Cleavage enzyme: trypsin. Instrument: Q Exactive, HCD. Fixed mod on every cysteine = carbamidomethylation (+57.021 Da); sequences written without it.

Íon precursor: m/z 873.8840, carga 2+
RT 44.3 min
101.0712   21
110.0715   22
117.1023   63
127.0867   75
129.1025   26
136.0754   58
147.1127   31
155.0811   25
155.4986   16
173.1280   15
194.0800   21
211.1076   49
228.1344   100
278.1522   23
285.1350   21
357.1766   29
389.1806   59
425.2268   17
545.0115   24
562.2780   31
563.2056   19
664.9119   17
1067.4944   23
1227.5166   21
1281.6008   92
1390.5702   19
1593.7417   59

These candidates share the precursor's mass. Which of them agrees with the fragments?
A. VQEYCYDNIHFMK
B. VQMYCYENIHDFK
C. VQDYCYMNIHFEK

Selected: A, VQEYCYDNIHFMK. b and y ions matched: 9 for A, 2 for B and 2 for C.

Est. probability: 0.99
Ions assigned: imm. Q = 101.0712, imm. H = 110.0715, y1-H2O = 129.1025, imm. Y = 136.0754, y1 = 147.1127, b2-NH3 = 211.1076, b2 = 228.1344, y2 = 278.1522, internal HF = 285.1350, b3 = 357.1766, y3 = 425.2268, y4 = 562.2780, y8 = 1067.4944, y9 = 1227.5166, y10 = 1390.5702